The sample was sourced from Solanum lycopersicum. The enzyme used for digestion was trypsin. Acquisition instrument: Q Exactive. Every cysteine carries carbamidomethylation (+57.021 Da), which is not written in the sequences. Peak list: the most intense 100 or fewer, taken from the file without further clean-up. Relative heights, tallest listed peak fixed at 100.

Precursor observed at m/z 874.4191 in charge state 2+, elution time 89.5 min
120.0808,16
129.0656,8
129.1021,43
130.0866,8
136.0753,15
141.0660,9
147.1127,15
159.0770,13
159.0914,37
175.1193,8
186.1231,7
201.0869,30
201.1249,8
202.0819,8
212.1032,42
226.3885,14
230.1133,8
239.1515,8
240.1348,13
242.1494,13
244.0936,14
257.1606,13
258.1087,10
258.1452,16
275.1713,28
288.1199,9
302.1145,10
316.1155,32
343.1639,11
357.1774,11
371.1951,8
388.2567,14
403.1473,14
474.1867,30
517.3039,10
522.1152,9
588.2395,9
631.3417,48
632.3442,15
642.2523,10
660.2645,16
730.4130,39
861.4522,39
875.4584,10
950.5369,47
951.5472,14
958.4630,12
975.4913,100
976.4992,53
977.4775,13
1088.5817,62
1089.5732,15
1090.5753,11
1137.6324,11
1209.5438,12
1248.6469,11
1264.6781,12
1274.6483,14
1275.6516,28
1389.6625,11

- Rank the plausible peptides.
  ASAEDWINMVNEIQK
Assignment confidence: 99%

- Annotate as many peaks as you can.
  975.4913 y8 | 1088.5817 y9 | 976.4992 y8 iso1 | 631.3417 y5 | 129.1021 y1-H2O | 212.1032 b3-H2O | 861.4522 y7 | 730.4130 y6 | 159.0914 imm. W | 316.1155 AED internal | 201.0869 AE internal | 474.1867 b5 | 275.1713 y2 | 258.1452 y2-NH3 | 660.2645 b6 | 632.3442 y5 iso1 | 147.1127 y1 | 1274.6483 y10 | 244.0936 NE internal | 403.1473 SAED internal | 388.2567 y3 | 242.1494 IQ internal | 257.1606 y2-H2O | 159.0770 b2 | 958.4630 y8-NH3 | 357.1774 NEI internal | 1389.6625 y11 | 343.1639 VNE internal | 517.3039 y4 | 642.2523 b6-H2O | 302.1145 DW internal | 288.1199 SAE internal | 141.0660 b2-H2O | 371.1951 EIQ internal | 230.1133 b3 | 130.0866 y1-NH3

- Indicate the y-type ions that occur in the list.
  y1, y2, y3, y4, y5, y6, y7, y8, y9, y10 and y11.

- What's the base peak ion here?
  The signal at m/z 975.4913 is annotated y8: the last 8 residues (NMVNEIQK), charge 1+.

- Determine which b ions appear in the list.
  b2, b3, b5 and b6.

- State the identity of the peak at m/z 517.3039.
  The peak at m/z 517.3039 comes from y4, that is, the last 4 residues (EIQK), charge 1+.